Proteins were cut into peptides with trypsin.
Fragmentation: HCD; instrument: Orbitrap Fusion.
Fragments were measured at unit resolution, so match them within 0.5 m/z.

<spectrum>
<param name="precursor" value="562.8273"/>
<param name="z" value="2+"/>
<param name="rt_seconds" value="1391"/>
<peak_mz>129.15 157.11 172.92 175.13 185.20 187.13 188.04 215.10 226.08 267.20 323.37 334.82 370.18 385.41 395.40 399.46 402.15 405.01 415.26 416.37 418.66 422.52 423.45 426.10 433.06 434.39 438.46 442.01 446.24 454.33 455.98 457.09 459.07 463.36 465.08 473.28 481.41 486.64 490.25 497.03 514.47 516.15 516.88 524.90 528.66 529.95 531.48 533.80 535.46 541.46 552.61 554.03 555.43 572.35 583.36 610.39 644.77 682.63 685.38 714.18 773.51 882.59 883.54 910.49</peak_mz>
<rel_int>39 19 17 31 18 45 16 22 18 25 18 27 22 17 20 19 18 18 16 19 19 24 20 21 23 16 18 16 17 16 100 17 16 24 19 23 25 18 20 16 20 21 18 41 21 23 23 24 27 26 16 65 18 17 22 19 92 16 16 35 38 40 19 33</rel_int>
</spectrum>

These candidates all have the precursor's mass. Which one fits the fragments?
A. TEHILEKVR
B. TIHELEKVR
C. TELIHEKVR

TIHELEKVR, choice B. Tally of matched b and y ions: 6 for A, 10 for B and 6 for C.

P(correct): 0.99
Matched peaks:
455.98 → y7^2
644.77 → y5
554.03 → p-H2O^2
187.13 → a2
773.51 → y6
910.49 → y7
175.13 → y1
481.41 → b4
463.36 → b4-H2O
531.48 → y4
215.10 → b2
157.11 → y1-H2O
402.15 → y3